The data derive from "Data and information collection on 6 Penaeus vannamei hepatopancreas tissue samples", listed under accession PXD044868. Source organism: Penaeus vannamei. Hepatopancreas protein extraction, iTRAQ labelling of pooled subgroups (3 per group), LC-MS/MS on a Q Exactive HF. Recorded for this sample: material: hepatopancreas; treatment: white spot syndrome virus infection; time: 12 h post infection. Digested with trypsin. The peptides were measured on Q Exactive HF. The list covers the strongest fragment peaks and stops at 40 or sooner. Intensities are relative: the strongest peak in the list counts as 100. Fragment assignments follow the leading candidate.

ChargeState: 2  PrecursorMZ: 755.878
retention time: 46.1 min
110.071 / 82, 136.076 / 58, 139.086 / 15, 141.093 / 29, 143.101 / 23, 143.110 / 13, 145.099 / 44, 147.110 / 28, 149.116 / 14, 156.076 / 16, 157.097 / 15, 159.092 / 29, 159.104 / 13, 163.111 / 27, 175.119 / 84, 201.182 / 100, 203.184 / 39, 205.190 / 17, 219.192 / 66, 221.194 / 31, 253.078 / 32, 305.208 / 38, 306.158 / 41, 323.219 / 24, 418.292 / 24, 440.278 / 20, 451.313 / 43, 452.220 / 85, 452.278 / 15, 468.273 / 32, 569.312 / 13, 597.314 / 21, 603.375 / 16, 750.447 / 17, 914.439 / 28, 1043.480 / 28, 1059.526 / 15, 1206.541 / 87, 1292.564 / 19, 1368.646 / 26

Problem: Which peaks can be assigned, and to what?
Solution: 175.119 is y1; 452.220 is y3; 914.439 is y7; 1043.480 is y8; 468.273 is b1; 597.314 is b2; 1059.526 is b6; 440.278 is a1; 136.076 is Y immonium

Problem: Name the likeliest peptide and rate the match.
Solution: (itraq8)-YESFLDNYR (prob. 95%)